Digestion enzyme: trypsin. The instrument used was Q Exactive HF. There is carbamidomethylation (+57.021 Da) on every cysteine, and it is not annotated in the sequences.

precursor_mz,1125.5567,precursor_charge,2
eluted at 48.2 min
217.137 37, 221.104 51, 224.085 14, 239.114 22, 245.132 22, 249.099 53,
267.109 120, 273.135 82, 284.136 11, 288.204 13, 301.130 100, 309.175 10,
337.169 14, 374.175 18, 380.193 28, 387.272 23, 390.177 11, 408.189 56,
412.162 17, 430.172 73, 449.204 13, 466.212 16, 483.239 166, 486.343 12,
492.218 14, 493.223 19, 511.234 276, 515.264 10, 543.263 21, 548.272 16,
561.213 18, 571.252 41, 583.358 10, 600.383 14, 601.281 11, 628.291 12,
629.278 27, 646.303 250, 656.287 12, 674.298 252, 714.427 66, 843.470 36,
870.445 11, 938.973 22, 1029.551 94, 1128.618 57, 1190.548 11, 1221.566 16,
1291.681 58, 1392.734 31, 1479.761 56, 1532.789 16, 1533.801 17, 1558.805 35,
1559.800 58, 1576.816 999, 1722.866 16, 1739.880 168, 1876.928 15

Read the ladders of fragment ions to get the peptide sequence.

The precursor at m/z 1125.5567 with charge 2+ has a neutral mass of 2249.099 Da.

In the y series, reading runs from the C-terminus and begins at water plus a proton (19.018):
y2 288.204: +269.186 = tentatively L/I + R, order unknown
y3 387.272: +99.068 = V
y4 486.343: +99.071 = V
y5 600.383: +114.040 = N
y6 714.427: +114.044 = N
y7 843.470: +129.043 = E
y8 1029.551: +186.081 = W
y9 1128.618: +99.067 = V
y10 1291.681: +163.063 = Y
y11 1392.734: +101.053 = T
y12 1479.761: +87.027 = S
y13 1576.816: +97.055 = P
y14 1739.880: +163.064 = Y
y15 1876.928: +137.048 = H
Between the last y ion and the whole peptide (MH+): 373.18 = a stretch that the mass alone does not identify

b ladder, starting at 1.007 for a proton, read from the N-terminus:
b2 245.132: +244.125 = tentatively F + P, or L/I + M, order unknown
b3 374.175: +129.043 = E
b4 511.234: +137.059 = H
b5 674.298: +163.064 = Y
b? 1221.566: +547.268 = a stretch that the mass alone does not identify

Combined: (244.125 Da)EHYPSTYVWENNVV(269.186 Da). These steps give only the mass of each gap.

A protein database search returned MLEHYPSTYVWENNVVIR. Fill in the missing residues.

244.125 = ML (calculated 244.125)
269.186 = IR (calculated 269.185)
Peptide mass: 2249.094 Da (calculated).

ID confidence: almost certain, 99%
Annotation:
288.204,y2
387.272,y3
486.343,y4
600.383,y5
714.427,y6
843.470,y7
1029.551,y8
1128.618,y9
1291.681,y10
1392.734,y11
1479.761,y12
1576.816,y13
1739.880,y14
870.445,y14++
1876.928,y15
938.973,y15++
245.132,b2
374.175,b3
511.234,b4
674.298,b5
1221.566,b10
583.358,y5-NH3
1558.805,y13-H2O
1559.800,y13-NH3
1722.866,y14-NH3
493.223,b4-H2O
656.287,b5-H2O
217.137,a2
483.239,a4
646.303,a5
239.114,internal EH-CO
249.099,internal EH-H2O
267.109,internal EH
273.135,internal HY-CO
301.130,internal HY
380.193,internal LEH
412.162,internal EHY-H2O
430.172,internal EHY
449.204,internal YPST
548.272,internal PSTYV